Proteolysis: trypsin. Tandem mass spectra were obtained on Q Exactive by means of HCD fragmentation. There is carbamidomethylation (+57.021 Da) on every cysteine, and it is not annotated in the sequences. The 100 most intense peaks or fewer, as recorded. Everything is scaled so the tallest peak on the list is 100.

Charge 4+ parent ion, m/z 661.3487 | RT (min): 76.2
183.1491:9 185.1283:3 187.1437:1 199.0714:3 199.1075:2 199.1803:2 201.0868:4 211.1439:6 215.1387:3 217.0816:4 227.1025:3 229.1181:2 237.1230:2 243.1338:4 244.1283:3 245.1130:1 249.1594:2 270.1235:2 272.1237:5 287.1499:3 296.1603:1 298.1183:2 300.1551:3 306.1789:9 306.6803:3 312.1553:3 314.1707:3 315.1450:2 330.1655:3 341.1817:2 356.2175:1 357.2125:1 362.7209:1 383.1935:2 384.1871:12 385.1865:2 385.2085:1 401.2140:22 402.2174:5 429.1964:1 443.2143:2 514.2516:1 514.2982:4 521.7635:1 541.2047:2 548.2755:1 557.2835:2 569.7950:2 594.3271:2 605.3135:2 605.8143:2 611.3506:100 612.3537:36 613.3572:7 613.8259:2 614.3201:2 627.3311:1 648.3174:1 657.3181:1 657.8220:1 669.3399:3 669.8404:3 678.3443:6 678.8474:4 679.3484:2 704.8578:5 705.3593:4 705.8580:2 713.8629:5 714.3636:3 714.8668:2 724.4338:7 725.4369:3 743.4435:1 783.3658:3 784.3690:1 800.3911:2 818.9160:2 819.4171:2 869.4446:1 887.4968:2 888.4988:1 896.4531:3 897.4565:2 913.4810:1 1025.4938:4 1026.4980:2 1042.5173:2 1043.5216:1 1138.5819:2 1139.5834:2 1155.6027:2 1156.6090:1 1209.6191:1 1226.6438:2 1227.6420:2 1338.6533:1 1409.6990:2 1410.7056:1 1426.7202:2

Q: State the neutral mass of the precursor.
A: 2641.366 Da, which is the difference m/z − 1.00728 multiplied by 4.

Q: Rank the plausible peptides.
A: QWEDKIIELAEALDTYIPLPER
Estimated confidence: confident, 99%
Also possible: none found

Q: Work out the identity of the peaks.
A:
y_5	611.3506
y_5 isotope	612.3537
y_3	401.2140
y_3-NH3	384.1871
y_5++	306.1789
IP-CO internal	183.1491
y_6	724.4338
y_5 2nd isotope	613.3572
IP internal	211.1439
b_11++	678.3443
b_12-H2O++	704.8578
b_12++	713.8629
y_3 isotope	402.2174
AEA internal	272.1237
AE internal	201.0868
b_11++ isotope	678.8474
DT internal	217.0816
b_12-H2O++ isotope	705.3593
y_4	514.2982
b_8-NH3	1025.4938
IE internal	243.1338
PE internal	227.1025
LDT-H2O internal	312.1553
y_6 isotope	725.4369
b_7-NH3	896.4531
b_6-NH3	783.3658
ELA internal	314.1707
LA internal	185.1283
b_12++ isotope	714.3636
ALD internal	300.1551
y_5++ isotope	306.6803
a_2	287.1499
IE-CO internal	215.1387
DT-H2O internal	199.0714
b_11-H2O++	669.3399
b_11-H2O++ isotope	669.8404
LDT internal	330.1655
DK internal	244.1283
b_14-H2O++ isotope	819.4171
y_7	887.4968
b_9-NH3	1138.5819
y_5-NH3	594.3271
b_11++ 2nd isotope	679.3484
b_2-NH3	298.1183
b_12-H2O++ 2nd isotope	705.8580
LD internal	229.1181
b_8-NH3 isotope	1026.4980
b_2	315.1450
b_10-NH3++	605.3135
y_3-NH3 isotope	385.1865
b_4-H2O	541.2047
b_10++	613.8259
b_10-NH3++ isotope	605.8143
b_10	1226.6438
b_12++ 2nd isotope	714.8668
b_9-NH3++	569.7950
PE-CO internal	199.1075
b_10 isotope	1227.6420
b_12-NH3	1409.6990
b_6	800.3911
b_9	1155.6027
b_14-H2O++	818.9160
b_9-NH3 isotope	1139.5834
b_8	1042.5173
b_7-NH3 isotope	897.4565
b_12	1426.7202
ELAE internal	443.2143
DKI internal	357.2125
y_6++	362.7209
IIE internal	356.2175
EALD internal	429.1964
ELA-H2O internal	296.1603
b_15-H2O++	869.4446
b_9 isotope	1156.6090
LAEA internal	385.2085
y_7 isotope	888.4988
b_11-NH3	1338.6533
b_7	913.4810
b_6-NH3 isotope	784.3690
b_8 isotope	1043.5216
b_8++	521.7635
b_12-NH3 isotope	1410.7056
b_10-NH3	1209.6191